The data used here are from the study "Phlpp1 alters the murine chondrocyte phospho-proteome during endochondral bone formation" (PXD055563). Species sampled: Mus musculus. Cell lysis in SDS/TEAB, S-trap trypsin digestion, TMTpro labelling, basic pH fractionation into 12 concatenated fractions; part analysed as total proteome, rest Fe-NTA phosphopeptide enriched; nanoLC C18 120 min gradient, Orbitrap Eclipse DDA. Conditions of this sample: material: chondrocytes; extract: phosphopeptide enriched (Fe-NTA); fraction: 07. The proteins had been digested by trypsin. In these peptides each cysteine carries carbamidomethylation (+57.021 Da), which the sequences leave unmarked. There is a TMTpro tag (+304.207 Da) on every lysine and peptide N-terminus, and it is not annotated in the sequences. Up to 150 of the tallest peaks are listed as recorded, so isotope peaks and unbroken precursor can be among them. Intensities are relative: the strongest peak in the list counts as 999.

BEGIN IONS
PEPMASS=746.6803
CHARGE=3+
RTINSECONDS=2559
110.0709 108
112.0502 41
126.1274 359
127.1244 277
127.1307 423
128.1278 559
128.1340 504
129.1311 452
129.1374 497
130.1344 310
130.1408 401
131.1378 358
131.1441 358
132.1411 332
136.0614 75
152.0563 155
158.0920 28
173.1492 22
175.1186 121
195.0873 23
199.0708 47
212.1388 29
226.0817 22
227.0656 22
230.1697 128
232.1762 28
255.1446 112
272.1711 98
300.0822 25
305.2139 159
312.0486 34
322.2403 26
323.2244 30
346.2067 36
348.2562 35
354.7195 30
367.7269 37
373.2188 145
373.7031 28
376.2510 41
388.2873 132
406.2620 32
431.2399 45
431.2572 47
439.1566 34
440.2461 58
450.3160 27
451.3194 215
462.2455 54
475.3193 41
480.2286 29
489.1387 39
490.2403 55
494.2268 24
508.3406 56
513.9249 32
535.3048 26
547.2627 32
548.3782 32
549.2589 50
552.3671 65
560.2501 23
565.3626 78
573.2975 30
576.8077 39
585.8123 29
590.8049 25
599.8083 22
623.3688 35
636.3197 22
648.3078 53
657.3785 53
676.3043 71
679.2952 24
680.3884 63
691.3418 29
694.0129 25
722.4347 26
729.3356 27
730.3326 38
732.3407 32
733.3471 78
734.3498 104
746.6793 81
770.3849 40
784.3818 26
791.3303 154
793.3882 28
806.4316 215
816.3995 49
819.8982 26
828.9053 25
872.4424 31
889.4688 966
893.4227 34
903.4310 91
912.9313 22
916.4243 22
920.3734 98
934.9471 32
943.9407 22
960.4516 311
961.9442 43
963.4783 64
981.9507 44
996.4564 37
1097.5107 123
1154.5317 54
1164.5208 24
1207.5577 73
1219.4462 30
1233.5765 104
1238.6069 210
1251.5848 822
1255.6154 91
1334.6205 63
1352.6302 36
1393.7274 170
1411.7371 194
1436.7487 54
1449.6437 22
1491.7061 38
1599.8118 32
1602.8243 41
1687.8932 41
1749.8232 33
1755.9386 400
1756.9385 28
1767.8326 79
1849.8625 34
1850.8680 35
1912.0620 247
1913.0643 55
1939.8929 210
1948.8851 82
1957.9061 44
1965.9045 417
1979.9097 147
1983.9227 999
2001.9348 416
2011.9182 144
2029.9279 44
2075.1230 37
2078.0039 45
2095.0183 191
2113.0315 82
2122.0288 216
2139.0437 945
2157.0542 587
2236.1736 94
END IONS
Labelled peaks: 175.1186 y1+, 272.1711 y2+, 373.2188 y3+, 573.2975 y5+, 816.3995 y7+, 903.4310 y8+, 960.4516 y9+, 1097.5107 y10+, 549.2589 y10++, 1154.5317 y11+, 1251.5848 y12+, 406.2620 b1+, 535.3048 b2+, 346.2067 b3++, 806.4316 b4+, 494.2268 b5++, 158.0920 y1-NH3+, 255.1446 y2-NH3+, 1233.5765 y12-H2O+, 1334.6205 y13-H3PO4+, 1449.6437 y14-H3PO4+, 889.4688 b5-H3PO4+, 590.8049 b8-H3PO4++, 691.3418 b11-H3PO4++, 784.3818 b12-H3PO4++, 819.8982 b13-H3PO4++, 1767.8326 b14-H3PO4+, 934.9471 b15-H3PO4++, 746.6793 precursor+++, 110.0709 immonium H, 305.2139 cleaved tag, 126.1274 reporter ion, 127.1244 reporter ion, 127.1307 reporter ion, 128.1278 reporter ion, 128.1340 reporter ion, 129.1311 reporter ion, 129.1374 reporter ion, 130.1344 reporter ion, 130.1408 reporter ion, 131.1378 reporter ion, 131.1441 reporter ion, 132.1411 reporter ion
Sequence: TERDT[+79.9663]PGHGSGWAETPR, 99%
Modified residues: phosphorylation on T5
Mass error: +0.2 ppm
Explained intensity: 47%
Bonds covered: 14 of 16
Species: Mus musculus
Measured neutral mass: 2237.019 Da
Stretches of unproven order: G11-W12, A13-E14